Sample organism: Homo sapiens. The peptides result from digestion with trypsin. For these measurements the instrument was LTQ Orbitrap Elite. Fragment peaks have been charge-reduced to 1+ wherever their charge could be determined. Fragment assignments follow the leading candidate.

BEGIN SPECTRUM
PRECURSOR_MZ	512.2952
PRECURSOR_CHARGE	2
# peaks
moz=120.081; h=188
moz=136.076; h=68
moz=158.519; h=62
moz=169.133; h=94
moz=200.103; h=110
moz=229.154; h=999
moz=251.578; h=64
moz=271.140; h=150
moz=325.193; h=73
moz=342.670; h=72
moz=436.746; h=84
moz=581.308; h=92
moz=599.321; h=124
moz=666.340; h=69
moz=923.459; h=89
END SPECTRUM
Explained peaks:
y2 +PL 229.154
b2 +AQ 200.103
b3 +A 271.140
b6 +VTQ 599.321
b6-H2O 581.308
Interpretation: AQAVTQPVPL (prob. 0.85)
Mods: none | Share of listed intensity explained: 63% | Neutral mass: 1022.576 Da | Cleavage: one end was not made by the enzyme | Residues whose order the peaks leave open: A1-Q2, V4-Q6, P7-V8, P9-L10